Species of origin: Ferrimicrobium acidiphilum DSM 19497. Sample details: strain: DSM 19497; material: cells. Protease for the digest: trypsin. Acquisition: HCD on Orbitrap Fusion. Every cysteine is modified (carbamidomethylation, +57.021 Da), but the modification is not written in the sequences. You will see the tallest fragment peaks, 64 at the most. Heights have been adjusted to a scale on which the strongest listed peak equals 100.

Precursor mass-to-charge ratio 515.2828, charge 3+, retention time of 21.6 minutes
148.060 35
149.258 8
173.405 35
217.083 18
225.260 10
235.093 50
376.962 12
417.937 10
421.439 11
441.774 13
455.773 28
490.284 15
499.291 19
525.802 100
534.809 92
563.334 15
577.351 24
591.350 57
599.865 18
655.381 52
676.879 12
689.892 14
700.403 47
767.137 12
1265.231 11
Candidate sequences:
- RAHVVHPISALQSE [firm]
Modified residues: none
Molecular formula: C67H110N22O20
Theoretical neutral mass: 1542.8267 Da
Mass error: -0.1 ppm
Intensity explained: 76%
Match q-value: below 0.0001
Source protein: General stress protein 69 (yhdN3, A0A0D8FR33)
Taxon: Ferrimicrobium acidiphilum
Measured neutral mass: 1542.827 Da
Ion assignments: y1 = 148.060; y2-H2O = 217.083; y2 = 235.093; b8++ = 455.773; b9-H2O++ = 490.284; b9++ = 499.291; b10-H2O++ = 525.802; b10++ = 534.809; b5 = 563.334; b11++ = 591.350; b12++ = 655.381; b13-H2O++ = 689.892; b6 = 700.403